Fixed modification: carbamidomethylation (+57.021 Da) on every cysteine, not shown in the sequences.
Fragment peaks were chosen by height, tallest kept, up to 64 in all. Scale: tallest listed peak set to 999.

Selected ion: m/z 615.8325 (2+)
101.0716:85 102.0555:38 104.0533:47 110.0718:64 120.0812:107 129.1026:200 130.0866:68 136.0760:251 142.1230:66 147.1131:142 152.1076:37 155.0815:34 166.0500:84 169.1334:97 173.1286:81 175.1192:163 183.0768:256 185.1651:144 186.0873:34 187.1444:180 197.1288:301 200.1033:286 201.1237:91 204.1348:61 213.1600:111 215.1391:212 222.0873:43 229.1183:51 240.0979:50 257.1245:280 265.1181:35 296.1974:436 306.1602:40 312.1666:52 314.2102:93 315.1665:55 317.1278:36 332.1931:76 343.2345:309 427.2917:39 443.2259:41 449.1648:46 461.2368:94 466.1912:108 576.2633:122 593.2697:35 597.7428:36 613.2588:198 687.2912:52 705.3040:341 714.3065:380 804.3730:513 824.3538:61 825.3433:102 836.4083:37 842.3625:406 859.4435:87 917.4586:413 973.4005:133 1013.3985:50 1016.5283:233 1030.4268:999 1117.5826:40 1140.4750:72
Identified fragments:
* 147.1131 = y1
* 204.1348 = y2
* 804.3730 = y8
* 917.4586 = y9
* 201.1237 = b2
* 314.2102 = b3
* 427.2917 = b4
* 129.1026 = y1-H2O
* 130.0866 = y1-NH3
* 296.1974 = b3-H2O
* 173.1286 = a2
Suggested sequence: SLLLS[Formyl]GVVDDGK
Probability correct: 35%
Next best: none
Precursor neutral mass: 1229.650 Da

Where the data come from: Sampled organism(s): Trypanosoma brucei. Recorded for this sample: material: cells; time: bloodstream form. Peptides were produced with trypsin as the protease. MS/MS acquired on Q Exactive. Fragments with a clear isotope pattern were recalculated as singly charged ions.